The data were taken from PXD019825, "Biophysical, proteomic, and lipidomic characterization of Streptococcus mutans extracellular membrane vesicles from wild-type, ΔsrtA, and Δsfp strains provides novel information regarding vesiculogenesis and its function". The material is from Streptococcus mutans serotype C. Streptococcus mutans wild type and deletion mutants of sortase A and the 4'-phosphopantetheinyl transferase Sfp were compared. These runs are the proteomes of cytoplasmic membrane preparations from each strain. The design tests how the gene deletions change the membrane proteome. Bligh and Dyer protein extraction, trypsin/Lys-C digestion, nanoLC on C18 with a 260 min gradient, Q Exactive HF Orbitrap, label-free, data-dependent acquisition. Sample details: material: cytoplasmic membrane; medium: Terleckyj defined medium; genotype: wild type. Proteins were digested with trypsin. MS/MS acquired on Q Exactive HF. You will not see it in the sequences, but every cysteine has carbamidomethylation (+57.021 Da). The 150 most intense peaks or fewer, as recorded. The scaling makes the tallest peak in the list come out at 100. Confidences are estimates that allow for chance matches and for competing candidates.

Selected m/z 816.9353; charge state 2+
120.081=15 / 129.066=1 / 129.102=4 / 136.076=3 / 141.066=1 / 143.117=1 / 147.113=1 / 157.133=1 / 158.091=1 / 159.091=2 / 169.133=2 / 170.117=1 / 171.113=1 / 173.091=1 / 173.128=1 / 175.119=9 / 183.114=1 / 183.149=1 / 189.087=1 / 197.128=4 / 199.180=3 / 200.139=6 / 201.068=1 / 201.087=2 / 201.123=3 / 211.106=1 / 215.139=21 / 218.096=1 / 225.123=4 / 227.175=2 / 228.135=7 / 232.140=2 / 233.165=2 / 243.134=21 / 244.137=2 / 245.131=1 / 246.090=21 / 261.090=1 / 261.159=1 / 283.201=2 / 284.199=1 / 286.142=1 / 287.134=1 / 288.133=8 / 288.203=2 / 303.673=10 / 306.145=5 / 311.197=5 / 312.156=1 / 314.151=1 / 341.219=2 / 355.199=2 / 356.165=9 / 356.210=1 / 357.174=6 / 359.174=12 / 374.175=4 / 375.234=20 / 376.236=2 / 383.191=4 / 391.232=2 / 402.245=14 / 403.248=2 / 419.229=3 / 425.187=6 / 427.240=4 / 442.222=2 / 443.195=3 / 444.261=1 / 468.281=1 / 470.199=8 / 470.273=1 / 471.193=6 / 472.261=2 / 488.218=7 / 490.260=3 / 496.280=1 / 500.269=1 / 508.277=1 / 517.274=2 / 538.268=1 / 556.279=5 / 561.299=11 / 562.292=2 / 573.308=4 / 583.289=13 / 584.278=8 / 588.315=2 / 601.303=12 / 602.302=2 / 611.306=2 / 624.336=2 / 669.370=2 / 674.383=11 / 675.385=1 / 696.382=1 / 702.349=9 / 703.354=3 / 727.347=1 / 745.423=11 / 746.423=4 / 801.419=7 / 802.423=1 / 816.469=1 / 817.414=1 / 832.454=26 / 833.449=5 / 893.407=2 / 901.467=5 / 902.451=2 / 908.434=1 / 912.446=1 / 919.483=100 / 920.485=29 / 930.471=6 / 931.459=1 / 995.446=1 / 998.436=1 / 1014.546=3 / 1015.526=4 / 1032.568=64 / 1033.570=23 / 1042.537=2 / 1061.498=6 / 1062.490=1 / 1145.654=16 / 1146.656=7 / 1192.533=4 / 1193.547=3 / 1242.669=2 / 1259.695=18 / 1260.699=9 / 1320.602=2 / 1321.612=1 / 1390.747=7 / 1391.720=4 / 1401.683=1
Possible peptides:
* ELMNLISSAIADSLR - confident
PTMs: none
Formula: C69H121N19O24S
Error: +0.5 ppm
Intensity explained: 71%
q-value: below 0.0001
Source protein: DNA mismatch repair protein MutL (mutL, A0AAX1K1X2)
Location: 313-327
Species: Streptococcus mutans
Observed mass: 1631.856 Da
Peak identities: y9 = 919.483, y10 = 1032.568, y9 isotope = 920.485, y8 = 832.454, y10 isotope = 1033.570, a2 = 215.139, b2 = 243.134, internal MN = 246.090, y3 = 375.234, y12 = 1259.695, y11 = 1145.654, b5-H2O = 583.289, internal LMN = 359.174, b5 = 601.303, y7 = 745.423, y6 = 674.383, y5 = 561.299, y1 = 175.119, b3-H2O = 356.165, y12 isotope = 1260.699, b5-NH3 = 584.278, internal NL = 228.135, b4 = 488.218, y13 = 1390.747, y11 isotope = 1146.656, b7 = 801.419, internal NL-CO = 200.139, b4-NH3 = 471.193, y9-H2O = 901.467, b3 = 374.175, y7 isotope = 746.423, a5 = 573.308, b2-H2O = 225.123, y4 = 490.260, internal LI-CO = 199.180, internal IS = 201.123, internal NLI = 341.219, b5 isotope = 602.302, b2 isotope = 244.137, y9-NH3 = 902.451, y12-NH3 = 1242.669, y3 isotope = 376.236, internal LI = 227.175, y2 = 288.203, internal LMNL = 472.261, internal IS-H2O = 183.114, internal MN-CO = 218.096, internal IS-CO = 173.128, y6 isotope = 675.385, b7 isotope = 802.423, y10-NH3 2+ = 508.277, b6-H2O = 696.382, internal LM = 245.131, y1-NH3 = 158.091